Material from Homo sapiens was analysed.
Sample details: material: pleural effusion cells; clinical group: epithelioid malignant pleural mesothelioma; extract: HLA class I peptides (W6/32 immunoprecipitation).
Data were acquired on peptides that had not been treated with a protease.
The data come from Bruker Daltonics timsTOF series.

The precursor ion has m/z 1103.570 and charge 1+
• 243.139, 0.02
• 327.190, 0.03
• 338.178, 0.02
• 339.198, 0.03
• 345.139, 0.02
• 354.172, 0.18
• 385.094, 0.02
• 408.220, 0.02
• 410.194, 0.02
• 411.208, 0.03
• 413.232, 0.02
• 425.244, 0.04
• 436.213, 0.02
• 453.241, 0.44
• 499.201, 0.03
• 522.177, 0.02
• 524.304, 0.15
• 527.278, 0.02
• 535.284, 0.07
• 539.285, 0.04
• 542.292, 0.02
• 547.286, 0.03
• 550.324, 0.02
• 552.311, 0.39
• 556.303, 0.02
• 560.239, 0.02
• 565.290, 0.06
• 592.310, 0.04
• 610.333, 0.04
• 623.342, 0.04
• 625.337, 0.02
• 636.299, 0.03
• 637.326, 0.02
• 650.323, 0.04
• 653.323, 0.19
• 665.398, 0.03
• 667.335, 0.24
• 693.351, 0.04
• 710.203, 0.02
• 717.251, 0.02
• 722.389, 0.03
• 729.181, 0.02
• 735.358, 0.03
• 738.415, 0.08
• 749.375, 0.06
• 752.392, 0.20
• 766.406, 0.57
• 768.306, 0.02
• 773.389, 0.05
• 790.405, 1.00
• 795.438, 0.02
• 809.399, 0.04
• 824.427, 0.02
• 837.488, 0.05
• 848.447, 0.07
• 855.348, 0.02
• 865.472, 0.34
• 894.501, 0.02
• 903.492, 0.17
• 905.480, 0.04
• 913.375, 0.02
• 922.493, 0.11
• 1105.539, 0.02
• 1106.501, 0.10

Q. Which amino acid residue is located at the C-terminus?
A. Tyrosine, i.e. Y.

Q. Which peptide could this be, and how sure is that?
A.
1. AEIPQQVVGY [99%]

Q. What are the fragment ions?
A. 339.198 = int IPQ, 354.172 = int PQQ, 453.241 = int PQQV, 539.285 = b5, 552.311 = int PQQVV, 565.290 = y5, 667.335 = b6, 693.351 = y6, 738.415 = a7, 749.375 = b7-NH3, 766.406 = b7, 773.389 = y7-NH3, 790.405 = y7, 837.488 = a8, 848.447 = b8-NH3, 865.472 = b8, 894.501 = a9, 903.492 = y8, 905.480 = b9-NH3, 922.493 = b9

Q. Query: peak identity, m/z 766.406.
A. m/z 766.406, ion b7, the first 7 residues (AEIPQQV), charge 1+.

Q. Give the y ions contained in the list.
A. y5, y6, y7 and y8.

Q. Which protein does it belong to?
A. Copine-3 (CPNE3, O75131), residues 509 to 518.